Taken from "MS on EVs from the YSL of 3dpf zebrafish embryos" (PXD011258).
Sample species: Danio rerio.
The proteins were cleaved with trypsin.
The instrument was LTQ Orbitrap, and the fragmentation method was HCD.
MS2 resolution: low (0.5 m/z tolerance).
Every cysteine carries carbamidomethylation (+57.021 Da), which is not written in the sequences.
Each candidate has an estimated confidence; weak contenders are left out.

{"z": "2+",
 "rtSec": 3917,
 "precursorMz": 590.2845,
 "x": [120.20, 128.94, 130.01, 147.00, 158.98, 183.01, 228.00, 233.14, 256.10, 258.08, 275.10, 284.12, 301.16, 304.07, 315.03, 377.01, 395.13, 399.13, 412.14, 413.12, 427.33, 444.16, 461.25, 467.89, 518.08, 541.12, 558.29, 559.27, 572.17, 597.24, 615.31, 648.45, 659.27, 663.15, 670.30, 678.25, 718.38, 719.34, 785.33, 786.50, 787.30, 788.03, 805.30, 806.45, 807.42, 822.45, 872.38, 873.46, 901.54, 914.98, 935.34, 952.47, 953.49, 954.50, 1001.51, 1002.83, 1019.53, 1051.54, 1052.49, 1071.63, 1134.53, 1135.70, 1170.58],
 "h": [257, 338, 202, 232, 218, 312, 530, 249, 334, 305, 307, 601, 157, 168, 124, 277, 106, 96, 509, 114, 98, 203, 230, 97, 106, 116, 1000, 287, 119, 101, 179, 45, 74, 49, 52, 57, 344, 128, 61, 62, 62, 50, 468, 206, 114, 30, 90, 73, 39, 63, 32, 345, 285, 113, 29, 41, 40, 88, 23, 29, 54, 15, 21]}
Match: GAVFSCPWQK
Probability correct: 99%
Precursor mass error: +0.2 ppm; Matched intensity: 51%; Bonds covered: 8 of 9; Protein match: Integrin alpha V (itgav, Q3LTM3); Residues: 80-89
Fragment annotation: 558.29 = y4 | 228.00 = b3 | 805.30 = y6 | 952.47 = y7 | 718.38 = y5 | 128.94 = b2 | 275.10 = y2 | 258.08 = y2-NH3 | 559.27 = y4 isotope | 120.20 = Imm-F | 147.00 = y1 | 461.25 = y3 | 158.98 = Imm-W | 806.45 = y6 isotope | 444.16 = b5-H2O or y3-NH3 | 541.12 = y4-NH3 | 467.89 = y7-H2O++ | 1051.54 = y8 | 787.30 = y6-H2O | 935.34 = y7-NH3 | 1052.49 = y8 isotope